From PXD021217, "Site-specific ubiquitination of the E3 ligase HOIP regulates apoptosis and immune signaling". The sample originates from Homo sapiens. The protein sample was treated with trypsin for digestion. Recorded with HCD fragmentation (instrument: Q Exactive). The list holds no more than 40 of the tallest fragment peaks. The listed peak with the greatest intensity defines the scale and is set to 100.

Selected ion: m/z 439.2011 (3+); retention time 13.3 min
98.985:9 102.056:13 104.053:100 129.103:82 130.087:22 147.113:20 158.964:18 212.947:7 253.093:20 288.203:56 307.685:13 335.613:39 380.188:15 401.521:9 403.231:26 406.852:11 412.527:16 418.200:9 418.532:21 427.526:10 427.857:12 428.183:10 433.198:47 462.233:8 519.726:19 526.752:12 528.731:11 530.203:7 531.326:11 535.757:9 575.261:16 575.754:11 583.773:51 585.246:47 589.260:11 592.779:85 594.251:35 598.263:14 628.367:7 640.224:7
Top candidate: MNEEKEELKK with a calcium ion in place of two protons (+37.947 Da); the site is not settled
Est. probability: 0.40
Lower-ranked matches: none in contention
Observed mass: 1314.581 Da
Fragment matches:
mz,ion
102.06,immonium E
104.05,immonium M
129.10,y1-H2O
130.09,y1-NH3
147.11,y1
335.61,b5^2
433.20,precursor-H2O^3
462.23,y7-H2O^2
526.75,y8-H2O^2
535.76,y8^2
583.77,y9-H2O^2
585.25,b9^2
592.78,y9^2
628.37,y5-H2O